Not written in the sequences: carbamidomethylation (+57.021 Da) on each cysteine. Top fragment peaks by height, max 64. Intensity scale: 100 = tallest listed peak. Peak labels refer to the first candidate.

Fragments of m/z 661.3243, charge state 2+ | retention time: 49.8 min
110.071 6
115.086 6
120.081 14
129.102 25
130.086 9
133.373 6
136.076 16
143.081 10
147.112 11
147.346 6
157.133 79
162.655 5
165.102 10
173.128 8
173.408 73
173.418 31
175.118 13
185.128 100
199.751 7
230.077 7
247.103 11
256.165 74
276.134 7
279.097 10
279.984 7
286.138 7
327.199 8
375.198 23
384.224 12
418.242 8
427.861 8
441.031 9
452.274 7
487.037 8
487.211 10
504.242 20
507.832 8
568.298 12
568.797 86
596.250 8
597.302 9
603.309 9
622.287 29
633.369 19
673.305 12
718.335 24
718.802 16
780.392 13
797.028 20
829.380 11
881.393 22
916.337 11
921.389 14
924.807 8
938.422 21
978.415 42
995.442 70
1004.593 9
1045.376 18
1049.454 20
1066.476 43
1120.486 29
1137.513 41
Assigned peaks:
y2 +NN 247.103
y3 +K 375.198
y4 +E 504.242
y5 +V 603.309
y6 +D 718.335
y7 +Y 881.393
y8 +G 938.422
y9 +G 995.442
y10 +A 1066.476
y11 +A 1137.513
b2 +AL 185.128
b3 +A 256.165
b4 +A 327.199
b5 +G 384.224
y2-NH3 230.077
y4-NH3 487.211
y8-NH3 921.389
y9-NH3 978.415
y10-NH3 1049.454
y11-NH3 1120.486
a2 157.133
internal-AA-CO 115.086
internal-AA 143.081
internal-YD 279.097
imm Y 136.076
Proposed peptides:
1. ALAAGGYDVEKNN 99%
Mods: none; Theoretical neutral mass: 1320.6310 Da; Matched intensity: 56%; Cleavages seen: 10 of 12; Neutral mass: 1320.634 Da

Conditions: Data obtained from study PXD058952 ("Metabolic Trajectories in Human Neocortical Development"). The origin of the sample is Homo sapiens. enzyme=trypsin. The mass spectrometer used was Orbitrap Fusion, with HCD as the fragmentation method.